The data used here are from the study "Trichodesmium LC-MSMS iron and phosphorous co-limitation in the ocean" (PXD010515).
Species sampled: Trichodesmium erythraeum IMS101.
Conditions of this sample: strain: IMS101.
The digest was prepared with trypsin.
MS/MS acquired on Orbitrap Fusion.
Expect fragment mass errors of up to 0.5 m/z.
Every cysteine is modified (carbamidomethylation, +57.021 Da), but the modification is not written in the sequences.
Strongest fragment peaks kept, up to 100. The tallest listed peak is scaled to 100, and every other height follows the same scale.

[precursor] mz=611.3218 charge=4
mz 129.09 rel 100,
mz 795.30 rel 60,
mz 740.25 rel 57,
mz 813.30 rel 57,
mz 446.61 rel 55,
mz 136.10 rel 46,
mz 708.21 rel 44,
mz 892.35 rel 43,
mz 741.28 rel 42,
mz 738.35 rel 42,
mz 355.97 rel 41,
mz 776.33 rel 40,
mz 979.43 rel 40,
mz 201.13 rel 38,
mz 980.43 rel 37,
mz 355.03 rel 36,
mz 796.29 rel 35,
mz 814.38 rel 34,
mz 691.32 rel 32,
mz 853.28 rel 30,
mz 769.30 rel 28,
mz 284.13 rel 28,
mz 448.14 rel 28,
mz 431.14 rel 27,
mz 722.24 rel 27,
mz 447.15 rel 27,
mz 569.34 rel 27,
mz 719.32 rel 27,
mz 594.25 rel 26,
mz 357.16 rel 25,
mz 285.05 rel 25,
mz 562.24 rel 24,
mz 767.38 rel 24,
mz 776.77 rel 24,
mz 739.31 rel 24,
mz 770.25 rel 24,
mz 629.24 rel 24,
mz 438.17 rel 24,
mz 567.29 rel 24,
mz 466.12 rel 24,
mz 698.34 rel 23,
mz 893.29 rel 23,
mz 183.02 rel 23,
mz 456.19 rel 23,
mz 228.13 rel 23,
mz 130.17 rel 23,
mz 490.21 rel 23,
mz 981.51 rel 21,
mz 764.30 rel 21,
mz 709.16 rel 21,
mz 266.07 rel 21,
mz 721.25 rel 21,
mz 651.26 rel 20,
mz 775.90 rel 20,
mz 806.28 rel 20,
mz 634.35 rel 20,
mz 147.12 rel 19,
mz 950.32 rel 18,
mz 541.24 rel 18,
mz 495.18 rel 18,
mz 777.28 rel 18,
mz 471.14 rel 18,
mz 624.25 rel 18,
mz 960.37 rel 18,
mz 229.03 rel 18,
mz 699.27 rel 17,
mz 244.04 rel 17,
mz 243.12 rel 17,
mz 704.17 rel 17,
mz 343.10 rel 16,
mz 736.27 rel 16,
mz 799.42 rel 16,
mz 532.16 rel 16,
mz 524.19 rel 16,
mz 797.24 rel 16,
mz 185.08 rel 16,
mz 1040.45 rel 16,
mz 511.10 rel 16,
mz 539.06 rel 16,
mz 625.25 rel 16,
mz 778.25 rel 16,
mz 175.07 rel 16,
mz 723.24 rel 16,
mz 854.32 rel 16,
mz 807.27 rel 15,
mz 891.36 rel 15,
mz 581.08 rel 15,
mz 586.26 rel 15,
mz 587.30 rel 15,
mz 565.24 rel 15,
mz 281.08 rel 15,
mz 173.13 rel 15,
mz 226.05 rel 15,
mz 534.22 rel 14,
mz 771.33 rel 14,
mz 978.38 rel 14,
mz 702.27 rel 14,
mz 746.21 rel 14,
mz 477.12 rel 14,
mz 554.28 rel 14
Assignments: 147.12 y1 +K, 284.13 y2 +H, 431.14 y3 +F, 594.25 y4 +Y, 708.21 y5 +N, 795.30 y6 +S, 892.35 y7 +P, 446.61 y7^2, 228.13 b2 +KV, 343.10 b3 +D, 456.19 b4 +I, 569.34 b5 +L, 698.34 b6 +E, 813.30 b7 +D, 776.33 b14^2, 129.09 y1-H2O, 266.07 y2-H2O, 438.17 b4-H2O, 136.10 Y immonium, 709.16 y5 isotope, 796.29 y6 isotope, 814.38 b7 isotope, 893.29 y7 isotope
Interpretation: KVDILEDPLKDLGNPSNYFHK
Conf.: 0.99
Mods: none; Formula: C111H172N28O34; Calculated monoisotopic mass: 2441.2591 Da; Bonds covered: 13 of 20; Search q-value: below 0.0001; From protein: Uncharacterized protein (Tery_3160, Q10ZN6); Protein's organism: Trichodesmium erythraeum; Order not fixed by the main ion series: K1-V2, P8-N14